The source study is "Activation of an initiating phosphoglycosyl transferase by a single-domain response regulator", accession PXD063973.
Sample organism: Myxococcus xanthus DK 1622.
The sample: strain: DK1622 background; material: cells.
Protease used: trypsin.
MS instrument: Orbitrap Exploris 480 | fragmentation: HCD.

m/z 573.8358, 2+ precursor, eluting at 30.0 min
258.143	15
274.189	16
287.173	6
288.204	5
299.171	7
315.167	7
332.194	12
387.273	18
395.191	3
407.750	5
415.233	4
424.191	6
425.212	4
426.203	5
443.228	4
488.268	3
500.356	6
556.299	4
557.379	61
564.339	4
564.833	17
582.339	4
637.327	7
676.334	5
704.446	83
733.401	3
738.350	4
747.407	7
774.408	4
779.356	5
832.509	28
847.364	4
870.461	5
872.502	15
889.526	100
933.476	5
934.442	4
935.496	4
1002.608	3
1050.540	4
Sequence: SGLGQFGIIVR (near certain, 99%)
Precursor mass error: +1.2 ppm | Cleavages seen: 8 of 10 | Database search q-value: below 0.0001 | From protein: Oxygen-dependent FAD-linked oxidoreductase (MXAN_6144, Q1CZ98) | Protein positions: 219-229 | Protein's organism: Myxococcus xanthus | Neutral mass: 1145.657 Da | Order taken from the database: S1-G2, V10-R11
What each peak is: 258.143 is b3 | 274.189 is y2 | 287.173 is a4 | 299.171 is int LGQ | 315.167 is b4 | 387.273 is y3 | 415.233 is a5 | 425.212 is b5-H2O | 426.203 is b5-NH3 | 443.228 is b5 | 500.356 is y4 | 557.379 is y5 | 564.833 is prec-H2O++ | 704.446 is y6 | 832.509 is y7 | 872.502 is y8-NH3 | 889.526 is y8 | 1002.608 is y9